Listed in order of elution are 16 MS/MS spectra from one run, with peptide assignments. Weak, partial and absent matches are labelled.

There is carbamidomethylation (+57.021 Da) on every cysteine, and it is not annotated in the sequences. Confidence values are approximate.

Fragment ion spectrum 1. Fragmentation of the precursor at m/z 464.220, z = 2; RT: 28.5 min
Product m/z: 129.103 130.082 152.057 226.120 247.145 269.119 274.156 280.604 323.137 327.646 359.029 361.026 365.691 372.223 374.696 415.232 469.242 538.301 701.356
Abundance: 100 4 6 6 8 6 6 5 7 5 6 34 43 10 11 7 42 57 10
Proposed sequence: KYPS(+79.97)PQK, 90%
Mods: phosphorylation on S4; Chemical formula: C39H63N10O14P; Intensity explained: 51%; Organism: Homo sapiens
Explained peaks: 372.223 = y3 | 129.103 = y1-18 | 538.301 = y5-98 | 701.356 = y6-98 | 274.156 = b2-18 | 415.232 = prec-98(2+)

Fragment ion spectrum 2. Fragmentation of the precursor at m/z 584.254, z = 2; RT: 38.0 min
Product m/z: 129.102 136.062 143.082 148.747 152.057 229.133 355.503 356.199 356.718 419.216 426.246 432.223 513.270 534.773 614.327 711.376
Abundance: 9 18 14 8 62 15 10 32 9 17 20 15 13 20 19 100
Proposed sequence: STST(+79.97)PTSPGPR, 30%; else ST(+79.97)STPTSPGPR, 20%; else STS(+79.97)TPTSPGPR, 20%; else S(+79.97)TSTPTSPGPR, 20%
Same sequence; the site is what is uncertain.
Organism: Homo sapiens
Explained peaks under the best match: 426.246 = y4 | 513.270 = y5 | 614.327 = y6 | 711.376 = y7 | 356.199 = y7(2+)

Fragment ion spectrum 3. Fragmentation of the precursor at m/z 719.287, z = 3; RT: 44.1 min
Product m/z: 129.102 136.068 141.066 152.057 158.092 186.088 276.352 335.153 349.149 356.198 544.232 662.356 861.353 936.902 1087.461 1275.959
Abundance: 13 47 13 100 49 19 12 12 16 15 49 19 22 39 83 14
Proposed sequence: NAYSSS(+79.97)HLEPESSSQHCR, 40%; else NAYSS(+79.97)SHLEPESSSQHCR, 30%; else NAYS(+79.97)SSHLEPESSSQHCR, 20%
Same sequence; the site is what is uncertain.
Organism: Homo sapiens
Explained peaks under the best match: 335.153 = y2 | 861.353 = y7 | 1087.461 = y9 | 544.232 = y9(2+) | 186.088 = b2 | 349.149 = b3 | 936.902 = y16-98(2+) | 158.092 = a2

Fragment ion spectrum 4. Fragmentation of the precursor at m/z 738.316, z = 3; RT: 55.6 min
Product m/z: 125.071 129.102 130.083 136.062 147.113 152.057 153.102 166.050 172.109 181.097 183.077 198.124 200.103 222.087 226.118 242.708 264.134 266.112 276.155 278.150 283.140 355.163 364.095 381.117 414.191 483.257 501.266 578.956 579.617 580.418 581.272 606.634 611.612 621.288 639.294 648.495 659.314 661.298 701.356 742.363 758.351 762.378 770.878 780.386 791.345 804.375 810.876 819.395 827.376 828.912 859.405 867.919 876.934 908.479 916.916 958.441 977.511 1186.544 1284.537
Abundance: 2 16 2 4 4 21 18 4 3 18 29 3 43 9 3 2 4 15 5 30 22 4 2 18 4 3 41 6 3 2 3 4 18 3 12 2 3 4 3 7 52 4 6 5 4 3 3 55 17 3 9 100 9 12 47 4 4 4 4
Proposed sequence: AQT(+79.97)PPGPSLSGSKS(+79.97)PCPQEK, 95%
Mods: phosphorylation on T3 and phosphorylation on S14; Chemical formula: C86H143N25O37P2S; Intensity explained: 70%; Organism: Homo sapiens
Explained peaks: 147.113 = y1 | 276.155 = y2 | 501.266 = y4 | 661.298 = y5 | 758.351 = y6 | 1284.537 = y11 | 791.345 = y14(2+) | 916.916 = y17(2+) | 611.612 = y17(3+) | 200.103 = b2 | 381.117 = b3 | 129.102 = y1-18 | 483.257 = y4-18 | 827.376 = y7-98 | 414.191 = y7-98(2+) | 1186.544 = y11-98 | 742.363 = y14-98(2+) | 770.878 = y15-98(2+) | 819.395 = y16-98(2+) | 867.919 = y17-98(2+) | 958.441 = y18-98(2+) | 183.077 = b2-17 | 283.140 = b3-98 | 172.109 = a2 | 198.124 = int(PQ-28) | 226.118 = int(PQ) | 355.163 = int(PQE)

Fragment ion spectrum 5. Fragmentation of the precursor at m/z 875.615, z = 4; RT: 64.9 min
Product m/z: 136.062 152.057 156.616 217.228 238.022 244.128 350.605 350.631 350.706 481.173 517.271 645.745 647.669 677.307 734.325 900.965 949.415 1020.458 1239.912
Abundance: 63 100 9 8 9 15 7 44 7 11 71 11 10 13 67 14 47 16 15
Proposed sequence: LQGTSSHSADT(+79.97)PEASLDSGEGPSGMASQGCPSASR, 15%; else LQGTSSHS(+79.97)ADTPEASLDSGEGPSGMASQGCPSASR, 10%; else LQGTS(+79.97)SHSADTPEASLDSGEGPSGMASQGCPSASR, 10%; else LQGTSS(+79.97)HSADTPEASLDSGEGPSGMASQGCPSASR, 10%
Same sequence; the site is what is uncertain.
Explained peaks under the best match: 517.271 = y5 | 677.307 = y6 | 734.325 = y7 | 949.415 = y9 | 1020.458 = y10

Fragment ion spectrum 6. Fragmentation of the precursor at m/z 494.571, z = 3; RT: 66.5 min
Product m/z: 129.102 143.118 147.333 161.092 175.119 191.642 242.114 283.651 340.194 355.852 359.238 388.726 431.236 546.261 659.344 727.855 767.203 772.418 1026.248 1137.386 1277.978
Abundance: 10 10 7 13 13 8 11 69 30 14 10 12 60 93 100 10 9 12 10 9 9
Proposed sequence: TSAVSS(+79.97)PLLDQQR, 40%; else TS(+79.97)AVSSPLLDQQR, 25%; else TSAVS(+79.97)SPLLDQQR, 15%; else T(+79.97)SAVSSPLLDQQR, 10%
Same sequence; the site is what is uncertain.
Organism: Homo sapiens
Explained peaks under the best match: 175.119 = y1 | 431.236 = y3 | 546.261 = y4 | 659.344 = y5 | 772.418 = y6 | 242.114 = b3-18 | 161.092 = a2

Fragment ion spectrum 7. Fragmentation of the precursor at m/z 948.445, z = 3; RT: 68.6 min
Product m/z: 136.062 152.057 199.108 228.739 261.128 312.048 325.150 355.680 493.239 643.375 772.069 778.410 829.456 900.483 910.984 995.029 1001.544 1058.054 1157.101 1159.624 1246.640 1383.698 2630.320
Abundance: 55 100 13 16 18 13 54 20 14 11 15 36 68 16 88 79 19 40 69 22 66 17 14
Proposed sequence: ESSEPTGS(+79.97)PAPVIQHSSATAPSNGLSVR, 90%
Mods: phosphorylation on S8; Chemical formula: C115H188N35O47P; Intensity explained: 55%; Organism: Homo sapiens
Explained peaks: 829.456 = y8 | 900.483 = y9 | 1001.544 = y10 | 1246.640 = y13 | 1383.698 = y14 | 910.984 = y18(2+) | 995.029 = y20(2+) | 1058.054 = y22-98(2+) | 1157.101 = y24-98(2+) | 199.108 = int(PT)

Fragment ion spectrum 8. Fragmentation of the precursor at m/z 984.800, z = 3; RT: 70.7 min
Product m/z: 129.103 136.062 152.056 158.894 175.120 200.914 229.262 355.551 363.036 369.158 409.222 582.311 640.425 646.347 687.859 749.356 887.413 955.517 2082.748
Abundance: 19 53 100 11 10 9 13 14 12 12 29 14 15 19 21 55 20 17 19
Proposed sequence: KNQTALDALHAQTVSQTAASS(+79.97)PQDAYR, 35%; else KNQTALDALHAQT(+79.97)VSQTAASSPQDAYR, 10%; else KNQTALDALHAQTVSQTAAS(+79.97)SPQDAYR, 5%
Same sequence; the site is what is uncertain.
Explained peaks under the best match: 175.120 = y1 | 409.222 = y3 | 749.356 = y6 | 955.517 = b9 | 582.311 = b11(2+) | 646.347 = b12(2+) | 687.859 = b13-18(2+)

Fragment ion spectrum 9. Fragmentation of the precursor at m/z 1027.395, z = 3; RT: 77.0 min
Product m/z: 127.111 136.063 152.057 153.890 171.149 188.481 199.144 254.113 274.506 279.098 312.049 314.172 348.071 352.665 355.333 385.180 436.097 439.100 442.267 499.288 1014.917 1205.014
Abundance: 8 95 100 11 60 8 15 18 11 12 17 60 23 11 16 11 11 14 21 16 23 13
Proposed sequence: VVDYSQFQES(+79.97)DDADEDYGRDS(+79.97)GPPTK, 10%; else VVDYSQFQES(+79.97)DDADEDY(+79.97)GRDSGPPTK, 10%; else VVDYSQFQESDDADEDY(+79.97)GRDS(+79.97)GPPTK, 10%; else VVDYS(+79.97)QFQES(+79.97)DDADEDYGRDSGPPTK, 5%
Same sequence; the site is what is uncertain.
Explained peaks under the best match: 442.267 = y4 | 499.288 = y5 | 199.144 = b2 | 314.172 = b3 | 171.149 = a2

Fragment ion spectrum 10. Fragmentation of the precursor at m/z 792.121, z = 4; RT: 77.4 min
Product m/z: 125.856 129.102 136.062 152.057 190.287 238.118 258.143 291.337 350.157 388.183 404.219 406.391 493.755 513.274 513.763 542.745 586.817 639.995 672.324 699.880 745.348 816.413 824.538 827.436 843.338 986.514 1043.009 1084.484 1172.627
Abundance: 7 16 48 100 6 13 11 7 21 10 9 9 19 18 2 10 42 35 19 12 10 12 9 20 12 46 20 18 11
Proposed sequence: YSKPTAPAPS(+79.97)APPS(+79.97)PSAPEPPKADLFEQK, 15%; else YS(+79.97)KPTAPAPSAPPS(+79.97)PSAPEPPKADLFEQK, 15%; else YSKPT(+79.97)APAPSAPPS(+79.97)PSAPEPPKADLFEQK, 15%
Same sequence; the site is what is uncertain.
Explained peaks under the best match: 404.219 = y3 | 1172.627 = y10 | 586.817 = y10(2+) | 699.880 = y12(2+) | 827.436 = y15(2+) | 672.324 = y18(3+) | 816.413 = b8 | 129.102 = y1-18 | 258.143 = y2-17

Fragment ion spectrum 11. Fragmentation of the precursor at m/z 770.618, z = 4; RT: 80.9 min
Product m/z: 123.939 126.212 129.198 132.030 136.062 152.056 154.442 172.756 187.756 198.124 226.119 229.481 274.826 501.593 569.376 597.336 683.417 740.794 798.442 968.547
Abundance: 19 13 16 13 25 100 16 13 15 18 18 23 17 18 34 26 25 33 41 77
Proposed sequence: QPPGTQQSHSS(+79.97)PGEITSSPQGLDNPALLR, 25%; else QPPGTQQSHSSPGEITSS(+79.97)PQGLDNPALLR, 15%; else QPPGTQQSHS(+79.97)SPGEITSSPQGLDNPALLR, 5%; else QPPGTQQS(+79.97)HSSPGEITSSPQGLDNPALLR, 5%
Same sequence; the site is what is uncertain.
Explained peaks under the best match: 569.376 = y5 | 683.417 = y6 | 798.442 = y7 | 968.547 = y9 | 597.336 = y11(2+) | 226.119 = b2 | 740.794 = b14-18(2+) | 198.124 = a2

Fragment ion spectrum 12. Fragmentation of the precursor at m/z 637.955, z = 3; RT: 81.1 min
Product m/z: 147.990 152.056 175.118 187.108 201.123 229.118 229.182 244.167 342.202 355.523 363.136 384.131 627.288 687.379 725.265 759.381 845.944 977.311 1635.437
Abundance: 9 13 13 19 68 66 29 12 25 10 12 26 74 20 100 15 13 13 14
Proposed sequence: DLLVSSGSNNSLPCGS(+79.97)PK, 90%
Mods: phosphorylation on S16; Chemical formula: C75H127N22O32PS; Intensity explained: 71%; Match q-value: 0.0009; Organism: Homo sapiens
Explained peaks: 244.167 = y2 | 725.265 = y6 | 363.136 = y6(2+) | 229.118 = b2 | 342.202 = b3 | 759.381 = b8 | 627.288 = y6-98 | 201.123 = a2 | 187.108 = int(VS)

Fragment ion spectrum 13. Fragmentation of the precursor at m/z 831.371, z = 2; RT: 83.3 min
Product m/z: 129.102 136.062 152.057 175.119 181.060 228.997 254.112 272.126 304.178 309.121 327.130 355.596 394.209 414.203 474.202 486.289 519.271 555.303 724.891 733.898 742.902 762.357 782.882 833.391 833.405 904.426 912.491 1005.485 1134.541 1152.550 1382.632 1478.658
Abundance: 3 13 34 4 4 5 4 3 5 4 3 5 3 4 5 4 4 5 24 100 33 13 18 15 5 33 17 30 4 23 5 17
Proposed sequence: LS(+79.97)TQFTAANELACR, 75%; else LST(+79.97)QFTAANELACR, 25%
Same sequence; the site is what is uncertain.
Organism: Homo sapiens
Explained peaks under the best match: 175.119 = y1 | 519.271 = y4 | 762.357 = y6 | 833.391 = y7 | 904.426 = y8 | 1005.485 = y9 | 1152.550 = y10 | 1134.541 = y10-18 | 474.202 = int(ELAC)

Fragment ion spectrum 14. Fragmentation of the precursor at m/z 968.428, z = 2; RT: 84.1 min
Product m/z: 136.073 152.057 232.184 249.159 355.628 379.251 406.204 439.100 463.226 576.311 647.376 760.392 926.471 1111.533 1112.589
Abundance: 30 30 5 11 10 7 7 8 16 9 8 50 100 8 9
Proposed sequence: IYSFTDNAPS(+79.97)PSIGGSSR, 90%
Mods: phosphorylation on S10; Chemical formula: C80H123N22O32P; Intensity explained: 75%; Organism: Homo sapiens
Explained peaks: 406.204 = y4 | 463.226 = y5 | 576.311 = y6 | 760.392 = y8 | 926.471 = y10-98 | 1111.533 = y12-98 | 249.159 = a2 | 136.073 = immonium Y

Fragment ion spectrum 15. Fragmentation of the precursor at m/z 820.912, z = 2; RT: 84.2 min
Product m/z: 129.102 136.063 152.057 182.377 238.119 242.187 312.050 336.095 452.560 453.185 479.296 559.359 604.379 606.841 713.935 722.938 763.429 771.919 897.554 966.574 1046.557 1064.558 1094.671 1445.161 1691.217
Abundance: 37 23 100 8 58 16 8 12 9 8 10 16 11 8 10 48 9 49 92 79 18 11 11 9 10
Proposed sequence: S(+79.97)PALKS(+79.97)PLQSVVVR, 90%
Mods: phosphorylation on S1 and phosphorylation on S6; Chemical formula: C66H119N19O25P2; Intensity explained: 57%; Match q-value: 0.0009; Organism: Homo sapiens
Explained peaks: 559.359 = y5 | 897.554 = y8 | 1064.558 = y9 | 336.095 = b3 | 966.574 = y9-98 | 1046.557 = y9-18 | 1094.671 = y10-98 | 604.379 = y11-98(2+) | 238.119 = b3-98 | 479.296 = b5-98 | 771.919 = prec-98(2+) | 242.187 = int(LK)

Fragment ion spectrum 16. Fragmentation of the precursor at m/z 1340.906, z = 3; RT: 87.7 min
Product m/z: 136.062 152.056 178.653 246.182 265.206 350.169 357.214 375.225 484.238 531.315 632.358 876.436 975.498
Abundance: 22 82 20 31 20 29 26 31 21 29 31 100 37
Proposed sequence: VQGEAVSNIQENTQT(+79.97)PTVQEES(+79.97)EEEEVDETGVEVK, 15%; else VQGEAVS(+79.97)NIQENTQT(+79.97)PTVQEESEEEEVDETGVEVK, 15%; else VQGEAVSNIQENT(+79.97)QT(+79.97)PTVQEESEEEEVDETGVEVK, 5%; else VQGEAVSNIQENTQT(+79.97)PT(+79.97)VQEESEEEEVDETGVEVK, 5%
Same sequence; the site is what is uncertain.
Explained peaks under the best match: 246.182 = y2 | 375.225 = y3 | 531.315 = y5 | 632.358 = y6 | 876.436 = y8 | 975.498 = y9 | 357.214 = y3-18

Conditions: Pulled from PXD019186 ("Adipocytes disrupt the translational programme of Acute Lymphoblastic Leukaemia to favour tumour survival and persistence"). The biological source of the sample is Homo sapiens. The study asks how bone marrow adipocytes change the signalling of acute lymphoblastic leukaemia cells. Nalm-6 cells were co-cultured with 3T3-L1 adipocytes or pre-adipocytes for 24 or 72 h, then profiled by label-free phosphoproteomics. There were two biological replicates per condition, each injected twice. Recorded for this sample: strain: Nalm-6; material: leukaemia cells isolated from co-culture; health: acute lymphoblastic leukaemia; medium: RPMI 1640 with 10% FBS; extract: phosphopeptides (TiO2 enrichment). Proteolysis was carried out with trypsin. Acquired on Q Exactive.